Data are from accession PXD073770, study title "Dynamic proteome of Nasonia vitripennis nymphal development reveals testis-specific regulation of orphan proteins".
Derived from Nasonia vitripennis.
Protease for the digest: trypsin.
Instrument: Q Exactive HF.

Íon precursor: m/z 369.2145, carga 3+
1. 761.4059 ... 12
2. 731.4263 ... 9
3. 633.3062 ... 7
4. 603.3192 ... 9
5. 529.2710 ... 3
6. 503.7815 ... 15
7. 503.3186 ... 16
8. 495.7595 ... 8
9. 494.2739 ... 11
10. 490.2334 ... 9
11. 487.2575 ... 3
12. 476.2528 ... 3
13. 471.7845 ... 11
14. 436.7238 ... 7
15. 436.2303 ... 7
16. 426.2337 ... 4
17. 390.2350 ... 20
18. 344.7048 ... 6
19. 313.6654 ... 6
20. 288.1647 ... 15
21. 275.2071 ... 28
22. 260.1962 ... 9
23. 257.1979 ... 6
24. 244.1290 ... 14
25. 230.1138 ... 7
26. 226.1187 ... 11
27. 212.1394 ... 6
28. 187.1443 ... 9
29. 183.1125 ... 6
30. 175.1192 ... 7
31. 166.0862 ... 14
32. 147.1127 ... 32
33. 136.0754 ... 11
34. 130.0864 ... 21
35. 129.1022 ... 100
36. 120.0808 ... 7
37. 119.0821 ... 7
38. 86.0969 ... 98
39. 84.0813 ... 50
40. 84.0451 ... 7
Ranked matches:
  VM[Oxidation]KDILDKK	very strong, 99%
PTMs: oxidation on M2
Bond coverage: 7 of 8
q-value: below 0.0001
Protein's organism: Nasonia vitripennis
Measured neutral mass: 1104.622 Da
Ions assigned:
- 84.0813: K-NH3 immonium
- 86.0969: L/I immonium
- 129.1022: y1-H2O
- 130.0864: y1-NH3
- 147.1127: y1
- 183.1125: b2-CH4SO
- 244.1290: internal KD
- 257.1979: y2-H2O
- 275.2071: y2
- 390.2350: y3
- 426.2337: b4-CH4SO
- 471.7845: y8-CH4SO++
- 490.2334: b4
- 503.3186: y4
- 503.7815: y8++
- 603.3192: b5
- 731.4263: y6